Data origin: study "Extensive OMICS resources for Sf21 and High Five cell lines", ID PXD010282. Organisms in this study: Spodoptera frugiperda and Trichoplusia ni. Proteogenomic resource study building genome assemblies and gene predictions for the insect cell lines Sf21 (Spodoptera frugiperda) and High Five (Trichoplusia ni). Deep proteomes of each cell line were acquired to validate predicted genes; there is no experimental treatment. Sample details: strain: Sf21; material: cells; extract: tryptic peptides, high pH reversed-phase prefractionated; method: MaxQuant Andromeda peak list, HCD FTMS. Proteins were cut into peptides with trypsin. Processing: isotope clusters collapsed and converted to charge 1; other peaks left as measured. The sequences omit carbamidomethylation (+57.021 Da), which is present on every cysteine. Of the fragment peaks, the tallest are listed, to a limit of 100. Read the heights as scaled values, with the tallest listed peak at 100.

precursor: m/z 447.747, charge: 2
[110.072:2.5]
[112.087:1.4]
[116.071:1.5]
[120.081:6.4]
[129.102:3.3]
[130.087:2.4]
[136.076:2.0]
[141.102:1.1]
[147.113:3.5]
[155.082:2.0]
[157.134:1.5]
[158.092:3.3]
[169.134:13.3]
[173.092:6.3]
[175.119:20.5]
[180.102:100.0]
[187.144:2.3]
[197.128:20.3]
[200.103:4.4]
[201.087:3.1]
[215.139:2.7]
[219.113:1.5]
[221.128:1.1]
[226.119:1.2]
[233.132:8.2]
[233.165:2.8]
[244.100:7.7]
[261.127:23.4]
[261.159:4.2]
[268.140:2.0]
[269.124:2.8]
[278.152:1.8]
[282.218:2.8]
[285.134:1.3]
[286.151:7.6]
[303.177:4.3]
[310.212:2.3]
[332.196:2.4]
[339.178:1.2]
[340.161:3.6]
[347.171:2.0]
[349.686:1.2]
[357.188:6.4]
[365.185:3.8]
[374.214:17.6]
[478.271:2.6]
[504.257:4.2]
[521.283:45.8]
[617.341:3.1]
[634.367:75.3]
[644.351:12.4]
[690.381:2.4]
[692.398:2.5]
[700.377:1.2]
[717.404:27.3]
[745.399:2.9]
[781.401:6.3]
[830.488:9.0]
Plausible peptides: {"LM[+15.9949]IFAQR": "99%"}
Modified residues: oxidation on M2
Intensity explained: 59%
Cleavages seen: 6 of 6
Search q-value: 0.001
Observed mass: 893.479 Da
Stretches of unproven order: none
Peak assignments: Imm-R-NH3 = 112.09 | Imm-F = 120.08 | y1-NH3 = 158.09 | y1 = 175.12 | b2-CH4SO = 197.13 | int(AQ) = 200.10 | int(FA) = 219.11 | a2 = 233.13 | int(IF-CO) = 233.17 | b2 = 261.13 | int(IF) = 261.16 | y2-NH3 = 286.15 | y2 = 303.18 | b3-CH4SO = 310.21 | int(IFA) = 332.20 | int(FAQ) = 347.17 | y3-NH3 = 357.19 | b3 = 374.21 | y4-NH3 = 504.26 | b4 = 521.28 | y5-NH3 = 617.34 | y5 = 634.37 | y6-CH4SO = 717.40 | y6 = 781.40